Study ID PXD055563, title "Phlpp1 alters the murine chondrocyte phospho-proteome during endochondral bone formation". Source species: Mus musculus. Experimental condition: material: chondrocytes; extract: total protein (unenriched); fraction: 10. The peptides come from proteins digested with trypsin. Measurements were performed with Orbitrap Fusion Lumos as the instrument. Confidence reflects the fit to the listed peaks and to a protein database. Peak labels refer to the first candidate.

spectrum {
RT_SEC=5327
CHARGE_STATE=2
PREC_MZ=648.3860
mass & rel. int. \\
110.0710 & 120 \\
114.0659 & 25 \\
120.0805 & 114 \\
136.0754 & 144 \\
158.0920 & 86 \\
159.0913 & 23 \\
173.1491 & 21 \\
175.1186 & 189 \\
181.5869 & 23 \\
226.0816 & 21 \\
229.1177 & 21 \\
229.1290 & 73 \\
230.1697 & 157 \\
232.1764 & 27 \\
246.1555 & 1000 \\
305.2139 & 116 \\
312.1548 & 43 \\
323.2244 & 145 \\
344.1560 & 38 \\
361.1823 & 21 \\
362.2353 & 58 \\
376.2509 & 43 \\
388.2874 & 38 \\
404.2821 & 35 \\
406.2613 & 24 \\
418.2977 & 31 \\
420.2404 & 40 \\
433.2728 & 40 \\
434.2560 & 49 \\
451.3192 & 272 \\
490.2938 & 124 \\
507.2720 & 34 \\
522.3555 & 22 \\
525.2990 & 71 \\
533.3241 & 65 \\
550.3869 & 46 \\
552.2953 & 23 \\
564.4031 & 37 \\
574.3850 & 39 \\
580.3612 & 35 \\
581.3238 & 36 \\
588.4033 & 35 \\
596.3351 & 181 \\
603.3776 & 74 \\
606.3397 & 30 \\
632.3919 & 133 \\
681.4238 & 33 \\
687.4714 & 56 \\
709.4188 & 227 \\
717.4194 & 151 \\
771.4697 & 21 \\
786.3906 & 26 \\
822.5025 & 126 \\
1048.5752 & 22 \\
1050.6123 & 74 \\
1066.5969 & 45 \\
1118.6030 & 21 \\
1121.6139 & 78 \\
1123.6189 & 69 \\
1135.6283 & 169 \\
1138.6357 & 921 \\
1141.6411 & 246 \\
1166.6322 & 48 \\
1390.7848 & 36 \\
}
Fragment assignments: y1 175.12, y2 246.16, y3 361.18, b4 822.50, b6 1050.61, y1-NH3 158.09, y2-NH3 229.13, y3-NH3 344.16, Imm-F 120.08, cleaved tag 305.21
Leading candidate: EFLK[+304.2071]LDAR
Est. probability: 0.70
Close rivals: EFK[+304.2071]LLDAR, probability 0.10
Measured neutral mass: 1294.757 Da